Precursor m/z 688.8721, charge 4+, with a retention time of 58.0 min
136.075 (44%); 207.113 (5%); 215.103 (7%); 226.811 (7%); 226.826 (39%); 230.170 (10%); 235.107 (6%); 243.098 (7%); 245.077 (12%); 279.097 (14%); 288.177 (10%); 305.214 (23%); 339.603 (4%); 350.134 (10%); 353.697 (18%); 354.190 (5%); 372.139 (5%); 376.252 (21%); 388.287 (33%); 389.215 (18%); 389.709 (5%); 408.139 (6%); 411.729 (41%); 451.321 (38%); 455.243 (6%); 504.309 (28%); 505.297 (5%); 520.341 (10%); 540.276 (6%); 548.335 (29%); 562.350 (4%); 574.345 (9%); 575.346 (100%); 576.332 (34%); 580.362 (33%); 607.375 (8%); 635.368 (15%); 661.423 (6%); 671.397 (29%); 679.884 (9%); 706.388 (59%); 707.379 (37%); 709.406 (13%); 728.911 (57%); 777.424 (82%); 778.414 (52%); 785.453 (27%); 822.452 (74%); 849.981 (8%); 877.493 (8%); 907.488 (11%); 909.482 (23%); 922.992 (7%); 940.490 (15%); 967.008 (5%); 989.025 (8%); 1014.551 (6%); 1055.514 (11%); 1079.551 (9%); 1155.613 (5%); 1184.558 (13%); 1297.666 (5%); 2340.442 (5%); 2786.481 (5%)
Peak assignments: 136.08 imm. Y; 207.11 AY-CO internal; 215.10 P[Oxidation]E-CO internal; 235.11 AY internal; 243.10 P[Oxidation]E internal; 279.10 YD internal; 305.21 tag ion; 350.13 AYD internal; 372.14 P[Oxidation]EE internal; 376.25 b1; 411.73 y4²⁺; 451.32 y1; 455.24 y5²⁺; 504.31 b2; 520.34 K[TMTpro]S internal; 548.34 DK[TMTpro] internal; 562.35 y2-H2O; 575.35 b3; 580.36 y2; 635.37 DK[TMTpro]S internal; 661.42 IDK[TMTpro] internal; 671.40 y6²⁺; 706.39 b4; 709.41 y3; 728.91 y7²⁺; 777.42 b5; 785.45 y8²⁺; 822.45 y4; 909.48 y5; 940.49 b6; 1055.51 b7
Interpretation: [TMTpro]-AQAMAYDQIDK[TMTpro]SP[Oxidation]EEK[TMTpro] [75%]
Measured neutral mass: 2751.459 Da

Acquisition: enzyme=trypsin. Spectra were acquired on Orbitrap Fusion Lumos.